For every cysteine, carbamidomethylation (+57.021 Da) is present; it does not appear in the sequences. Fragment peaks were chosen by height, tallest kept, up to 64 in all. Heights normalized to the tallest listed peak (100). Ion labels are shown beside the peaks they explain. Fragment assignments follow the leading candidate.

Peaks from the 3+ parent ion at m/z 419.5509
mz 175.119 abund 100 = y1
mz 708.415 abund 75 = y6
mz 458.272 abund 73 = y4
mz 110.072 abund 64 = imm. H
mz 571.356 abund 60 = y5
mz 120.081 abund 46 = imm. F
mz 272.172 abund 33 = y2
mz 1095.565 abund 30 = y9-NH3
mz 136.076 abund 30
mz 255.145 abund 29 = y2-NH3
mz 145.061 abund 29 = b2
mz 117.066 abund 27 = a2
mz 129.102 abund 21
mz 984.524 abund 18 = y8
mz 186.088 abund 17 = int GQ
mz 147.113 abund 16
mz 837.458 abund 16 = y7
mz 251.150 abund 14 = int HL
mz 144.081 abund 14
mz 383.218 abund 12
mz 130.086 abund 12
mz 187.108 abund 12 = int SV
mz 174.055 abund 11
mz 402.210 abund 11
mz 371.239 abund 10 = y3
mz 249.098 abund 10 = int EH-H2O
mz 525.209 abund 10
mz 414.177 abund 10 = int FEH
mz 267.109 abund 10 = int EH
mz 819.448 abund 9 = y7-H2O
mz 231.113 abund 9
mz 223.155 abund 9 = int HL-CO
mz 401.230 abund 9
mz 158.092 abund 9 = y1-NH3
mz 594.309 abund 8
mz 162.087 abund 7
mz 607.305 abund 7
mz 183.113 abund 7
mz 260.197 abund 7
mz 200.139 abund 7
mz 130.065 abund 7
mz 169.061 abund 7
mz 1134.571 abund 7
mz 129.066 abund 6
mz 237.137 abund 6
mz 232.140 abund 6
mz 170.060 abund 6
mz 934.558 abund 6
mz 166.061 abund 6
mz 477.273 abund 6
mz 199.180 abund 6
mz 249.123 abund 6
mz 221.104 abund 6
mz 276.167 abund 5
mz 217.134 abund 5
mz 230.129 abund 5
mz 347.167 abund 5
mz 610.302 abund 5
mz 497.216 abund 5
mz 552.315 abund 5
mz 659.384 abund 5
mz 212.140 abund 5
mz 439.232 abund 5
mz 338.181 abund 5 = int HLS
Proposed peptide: SGQFEHLSVPR (confident)
Modified residues: none | Formula: C55H85N17O17 | Theoretical neutral mass: 1255.6309 Da | Bonds covered: 9 of 10 | Measured neutral mass: 1255.631 Da

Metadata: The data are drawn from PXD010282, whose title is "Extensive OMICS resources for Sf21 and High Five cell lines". Species in the dataset: Spodoptera frugiperda and Trichoplusia ni. Sample details: strain: Sf21; material: cells; extract: tryptic peptides, high pH reversed-phase prefractionated; method: MaxQuant Andromeda peak list, HCD FTMS. Digest: trypsin. Multiply charged fragments may be listed at their singly charged m/z, since the data were charge-deconvoluted.